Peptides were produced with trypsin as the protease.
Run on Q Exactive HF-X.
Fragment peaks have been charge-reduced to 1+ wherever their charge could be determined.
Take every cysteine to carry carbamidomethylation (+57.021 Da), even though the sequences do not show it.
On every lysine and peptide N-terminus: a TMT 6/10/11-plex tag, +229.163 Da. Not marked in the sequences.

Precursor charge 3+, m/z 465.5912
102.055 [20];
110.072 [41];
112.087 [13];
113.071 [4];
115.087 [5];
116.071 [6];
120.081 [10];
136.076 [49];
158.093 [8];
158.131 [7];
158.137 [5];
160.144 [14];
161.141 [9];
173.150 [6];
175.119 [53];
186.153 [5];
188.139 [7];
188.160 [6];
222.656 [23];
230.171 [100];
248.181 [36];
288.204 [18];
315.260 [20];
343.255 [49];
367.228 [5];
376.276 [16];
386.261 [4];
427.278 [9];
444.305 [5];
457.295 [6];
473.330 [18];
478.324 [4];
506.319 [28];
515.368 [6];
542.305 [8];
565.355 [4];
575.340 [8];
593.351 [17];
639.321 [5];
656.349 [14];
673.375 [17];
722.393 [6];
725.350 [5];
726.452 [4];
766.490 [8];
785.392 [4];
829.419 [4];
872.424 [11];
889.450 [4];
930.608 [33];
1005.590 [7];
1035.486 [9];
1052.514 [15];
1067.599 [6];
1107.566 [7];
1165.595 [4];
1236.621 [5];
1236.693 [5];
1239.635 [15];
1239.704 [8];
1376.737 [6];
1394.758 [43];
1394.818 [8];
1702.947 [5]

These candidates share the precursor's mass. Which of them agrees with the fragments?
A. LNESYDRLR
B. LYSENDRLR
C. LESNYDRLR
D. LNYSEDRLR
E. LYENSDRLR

B (LYSENDRLR). In terms of matched b and y ions, the counts are 10 for A, 12 for B, 9 for C, 8 for D and 9 for E.

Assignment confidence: secure
Assigned peaks: Imm-E = 102.055, Imm-R-NH3 = 112.087, Imm-Y = 136.076, y(1)-NH3 = 158.093, y(1) = 175.119, y(3)^2 = 222.656, intact tag = 230.171, y(2) = 288.204, a(1) = 315.260, b(1) = 343.255, y(3)-NH3 = 427.278, y(3) = 444.305, a(2) = 478.324, b(2) = 506.319, y(4)-NH3 = 542.305, a(3) = 565.355, b(3)-H2O = 575.340, b(3) = 593.351, y(5)-NH3 = 656.349, y(5) = 673.375, b(4) = 722.393, y(6)-NH3 = 785.392, y(7)-NH3 = 872.424, y(7) = 889.450, y(8)-NH3 = 1035.486, y(8) = 1052.514, b(7) = 1107.566, p = 1394.758